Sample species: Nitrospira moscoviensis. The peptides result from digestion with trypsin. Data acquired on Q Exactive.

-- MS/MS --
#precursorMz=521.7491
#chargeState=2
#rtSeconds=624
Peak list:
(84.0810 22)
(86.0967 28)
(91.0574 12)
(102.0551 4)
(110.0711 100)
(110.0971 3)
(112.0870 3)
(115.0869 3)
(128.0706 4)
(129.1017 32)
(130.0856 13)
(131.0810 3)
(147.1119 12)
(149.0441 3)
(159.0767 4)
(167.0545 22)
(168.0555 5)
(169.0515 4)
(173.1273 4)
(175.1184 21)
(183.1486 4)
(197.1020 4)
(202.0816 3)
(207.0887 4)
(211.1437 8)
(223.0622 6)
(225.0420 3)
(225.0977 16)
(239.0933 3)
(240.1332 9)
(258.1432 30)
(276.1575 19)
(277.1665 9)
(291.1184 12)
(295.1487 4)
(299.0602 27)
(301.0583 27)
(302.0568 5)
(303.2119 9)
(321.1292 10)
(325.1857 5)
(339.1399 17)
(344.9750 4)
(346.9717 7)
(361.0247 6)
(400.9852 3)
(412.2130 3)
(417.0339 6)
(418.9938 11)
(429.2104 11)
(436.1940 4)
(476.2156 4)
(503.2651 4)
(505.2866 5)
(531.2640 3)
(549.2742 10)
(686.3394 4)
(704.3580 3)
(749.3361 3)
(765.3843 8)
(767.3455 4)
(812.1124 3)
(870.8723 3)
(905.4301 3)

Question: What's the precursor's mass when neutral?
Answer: Multiplying (m/z − 1.00728) by 2 gives a neutral mass of 1041.484 Da.

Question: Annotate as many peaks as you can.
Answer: y1 +K 147.1119 | y2 +E 276.1575 | y5 +PLW[Dioxidation] 704.3580 | y7 +SN 905.4301 | b2 +HS 225.0977 | b3 +N 339.1399 | b4 +P 436.1940 | b5 +L 549.2742 | b6 +W[Dioxidation] 767.3455 | y1-H2O 129.1017 | y1-NH3 130.0856 | y2-H2O 258.1432 | y3-H2O 476.2156 | y4-H2O²⁺ 295.1487 | y5-H2O 686.3394 | b2-H2O 207.0887 | b3-H2O 321.1292 | b5-H2O 531.2640 | b6-H2O 749.3361 | a2 197.1020 | PL-CO internal 183.1486 | SN internal 202.0816 | PL internal 211.1437 | NPL internal 325.1857 | PLW[Dioxidation] internal 429.2104 | immonium K-NH3 84.0810 | immonium L/I 86.0967 | immonium E 102.0551 | immonium H 110.0711

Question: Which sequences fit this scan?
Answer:
1. HSNPLW[Dioxidation]EK (highly likely)

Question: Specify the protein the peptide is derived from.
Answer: Putative Nitrite oxidoreductase, alpha subunit (NITMOv2_4033, A0A0K2GIJ5), residues 896 to 903; the same sequence is also encoded elsewhere (other genes: 4).

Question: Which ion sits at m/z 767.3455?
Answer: The signal at m/z 767.3455 corresponds to b6, namely the first 6 residues (HSNPLW), charge 1+.